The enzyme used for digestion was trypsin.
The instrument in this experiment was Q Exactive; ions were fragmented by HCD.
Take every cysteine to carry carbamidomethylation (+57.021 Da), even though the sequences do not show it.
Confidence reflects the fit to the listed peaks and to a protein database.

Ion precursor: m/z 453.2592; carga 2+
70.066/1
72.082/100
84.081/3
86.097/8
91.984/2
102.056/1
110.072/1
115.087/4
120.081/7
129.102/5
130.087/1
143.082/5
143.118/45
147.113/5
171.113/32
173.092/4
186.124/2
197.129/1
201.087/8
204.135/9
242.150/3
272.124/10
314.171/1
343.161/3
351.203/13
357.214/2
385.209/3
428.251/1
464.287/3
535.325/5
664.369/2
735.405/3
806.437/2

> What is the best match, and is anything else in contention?
VAAEALFGK
How sure: 99%

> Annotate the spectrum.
{"72.082": "Imm-V", "84.081": "Imm-K-17", "86.097": "Imm-L/I", "102.056": "Imm-E", "115.087": "int. AA-28", "120.081": "Imm-F", "129.102": "y1-18", "130.087": "y1-17", "143.082": "int. AA", "143.118": "a2", "147.113": "y1", "171.113": "b2", "173.092": "int. AE-28", "186.124": "y2-18", "201.087": "int. AE", "204.135": "y2", "242.150": "b3", "272.124": "int. AAE", "314.171": "int. EAL", "343.161": "int. AAEA", "351.203": "y3", "385.209": "int. AEAL", "464.287": "y4", "535.325": "y5", "664.369": "y6", "735.405": "y7", "806.437": "y8"}

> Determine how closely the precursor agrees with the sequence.
From the calculated m/z, 453.2582, an error of +2.2 ppm follows.

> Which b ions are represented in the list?
b2 and b3.

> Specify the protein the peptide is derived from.
6-phosphogluconate dehydrogenase, decarboxylating (gnd, A0AAW4ALD8), residues 297 to 305.

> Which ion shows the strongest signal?
The peak at m/z 72.082 belongs to Imm-V, i.e. the immonium ion of valine.